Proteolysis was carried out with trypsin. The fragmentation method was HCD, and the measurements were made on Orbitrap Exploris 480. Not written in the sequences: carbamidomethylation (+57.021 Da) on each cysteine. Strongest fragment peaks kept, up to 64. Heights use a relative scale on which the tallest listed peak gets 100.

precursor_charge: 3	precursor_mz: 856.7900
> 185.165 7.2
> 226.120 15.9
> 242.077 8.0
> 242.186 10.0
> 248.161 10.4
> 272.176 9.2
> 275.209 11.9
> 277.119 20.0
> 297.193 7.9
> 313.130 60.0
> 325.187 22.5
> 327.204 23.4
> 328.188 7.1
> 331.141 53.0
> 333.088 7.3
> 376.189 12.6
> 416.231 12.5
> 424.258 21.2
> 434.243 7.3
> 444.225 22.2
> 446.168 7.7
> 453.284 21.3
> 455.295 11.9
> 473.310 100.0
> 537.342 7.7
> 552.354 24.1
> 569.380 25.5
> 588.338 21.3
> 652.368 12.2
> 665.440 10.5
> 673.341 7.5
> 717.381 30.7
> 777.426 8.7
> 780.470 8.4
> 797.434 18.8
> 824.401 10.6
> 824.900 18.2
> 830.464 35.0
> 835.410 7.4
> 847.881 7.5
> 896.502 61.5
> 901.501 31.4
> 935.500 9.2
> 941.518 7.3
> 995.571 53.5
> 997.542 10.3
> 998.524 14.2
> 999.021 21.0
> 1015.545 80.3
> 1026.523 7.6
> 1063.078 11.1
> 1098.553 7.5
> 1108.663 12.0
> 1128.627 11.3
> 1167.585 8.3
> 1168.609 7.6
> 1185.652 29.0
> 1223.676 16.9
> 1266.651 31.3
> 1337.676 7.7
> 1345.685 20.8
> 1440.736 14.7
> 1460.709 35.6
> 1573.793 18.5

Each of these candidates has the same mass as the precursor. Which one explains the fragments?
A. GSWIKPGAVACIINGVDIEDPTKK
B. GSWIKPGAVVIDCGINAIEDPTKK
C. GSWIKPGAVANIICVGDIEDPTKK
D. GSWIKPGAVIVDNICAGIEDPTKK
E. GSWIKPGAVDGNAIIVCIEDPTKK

Option B.

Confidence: confident
Ion assignments:
y4	473.310
y9	1015.545
b9	896.502
b3-H2O	313.130
b10	995.571
b3	331.141
y13	1460.709
y7	830.464
y8	901.501
y6	717.381
y11	1185.652
PTK internal	327.204
PGAV internal	325.187
b4	444.225
y5	588.338
PGAVV internal	424.258
y19++	999.021
y12	1345.685
b8	797.434
y14	1573.793
b12	1223.676
PGA internal	226.120
b14	1440.736
y9-NH3	998.524
a4	416.231
b11	1108.663
y2	275.209
y4-H2O	455.295
y10	1128.627
y20++	1063.078
y9-H2O	997.542
IK internal	242.186
PGAVVI internal	537.342
y12++	673.341
DCG internal	333.088
VID internal	328.188